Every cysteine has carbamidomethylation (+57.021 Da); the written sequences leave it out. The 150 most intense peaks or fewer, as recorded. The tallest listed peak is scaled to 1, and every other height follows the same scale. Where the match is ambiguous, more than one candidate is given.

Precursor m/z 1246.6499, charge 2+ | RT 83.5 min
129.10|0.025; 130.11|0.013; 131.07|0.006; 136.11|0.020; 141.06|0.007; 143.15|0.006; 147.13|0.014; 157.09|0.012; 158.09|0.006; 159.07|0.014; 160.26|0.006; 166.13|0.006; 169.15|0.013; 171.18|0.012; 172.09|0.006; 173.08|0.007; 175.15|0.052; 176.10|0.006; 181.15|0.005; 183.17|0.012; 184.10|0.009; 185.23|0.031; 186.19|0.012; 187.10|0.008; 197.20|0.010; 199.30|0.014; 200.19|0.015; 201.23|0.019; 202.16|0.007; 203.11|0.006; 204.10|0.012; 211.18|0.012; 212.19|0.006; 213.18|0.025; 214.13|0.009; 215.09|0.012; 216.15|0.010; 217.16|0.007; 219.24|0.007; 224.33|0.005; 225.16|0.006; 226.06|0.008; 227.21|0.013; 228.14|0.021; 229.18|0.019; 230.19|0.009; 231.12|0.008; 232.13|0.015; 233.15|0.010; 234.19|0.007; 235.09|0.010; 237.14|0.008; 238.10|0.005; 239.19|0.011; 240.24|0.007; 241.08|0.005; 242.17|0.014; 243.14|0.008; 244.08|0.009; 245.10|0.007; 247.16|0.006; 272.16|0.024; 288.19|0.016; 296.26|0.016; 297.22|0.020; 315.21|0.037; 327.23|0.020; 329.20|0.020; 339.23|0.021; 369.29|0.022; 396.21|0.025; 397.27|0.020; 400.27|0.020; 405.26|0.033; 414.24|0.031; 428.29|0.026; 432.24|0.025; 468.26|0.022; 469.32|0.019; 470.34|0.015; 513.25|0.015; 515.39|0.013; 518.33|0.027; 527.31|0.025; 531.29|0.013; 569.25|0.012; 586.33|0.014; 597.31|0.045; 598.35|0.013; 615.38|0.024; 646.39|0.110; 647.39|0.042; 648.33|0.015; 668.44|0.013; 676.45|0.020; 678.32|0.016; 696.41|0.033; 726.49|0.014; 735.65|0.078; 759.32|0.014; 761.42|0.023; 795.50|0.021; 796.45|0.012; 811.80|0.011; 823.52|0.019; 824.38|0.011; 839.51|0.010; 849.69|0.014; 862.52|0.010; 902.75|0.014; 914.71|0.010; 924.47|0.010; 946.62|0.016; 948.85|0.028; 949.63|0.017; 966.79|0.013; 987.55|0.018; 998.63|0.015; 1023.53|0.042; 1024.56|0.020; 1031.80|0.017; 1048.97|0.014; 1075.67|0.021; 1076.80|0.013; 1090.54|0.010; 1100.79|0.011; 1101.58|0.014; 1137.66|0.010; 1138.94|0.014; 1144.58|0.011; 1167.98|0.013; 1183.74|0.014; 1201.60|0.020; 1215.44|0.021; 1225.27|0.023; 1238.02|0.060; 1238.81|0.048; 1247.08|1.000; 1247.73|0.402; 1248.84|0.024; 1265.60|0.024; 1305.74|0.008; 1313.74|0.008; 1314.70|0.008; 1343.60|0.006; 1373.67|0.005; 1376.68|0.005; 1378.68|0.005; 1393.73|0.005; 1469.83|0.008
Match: ASHTAEVVLDNVRLPEDMILGGR (confident, 99%)
Modifications: none
Share of listed intensity explained: 21%
Bond coverage: 14 of 22
Taxon: Mycolicibacterium smegmatis
Residues the ladder does not order: A1-S2, T4-A5, L9-D10, V12-L14, P15-E16, I19-G21
Peaks accounted for: 141.06 is b2-H2O, 157.09 is y1-H2O, 159.07 is b2, 175.15 is y1, 215.09 is y2-NH3, 232.13 is y2, 272.16 is y3-NH3, 296.26 is b3, 369.29 is a4, 468.26 is b5, 515.39 is y5, 569.25 is a6, 597.31 is b6, 598.35 is b6 iso1, 646.39 is y6, 647.39 is y6 iso1, 668.44 is a7, 678.32 is b7-H2O, 696.41 is b7, 735.65 is y13++, 761.42 is y7, 795.50 is b8, 796.45 is b8 iso1, 849.69 is y15++, 987.55 is y9, 1023.53 is b10, 1024.56 is b10 iso1, 1137.66 is b11, 1238.02 is precursor-H2O++, 1469.83 is y13

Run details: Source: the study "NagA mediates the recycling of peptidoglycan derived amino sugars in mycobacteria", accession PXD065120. Species: Mycolicibacterium smegmatis. Sample details: material: whole cells; medium: Middlebrook 7H9; time: mid-exponential phase (OD600 0.8); genotype: wild type. Proteins were digested with trypsin. MS used: Orbitrap Fusion. Fragment m/z values are accurate only to about 0.5.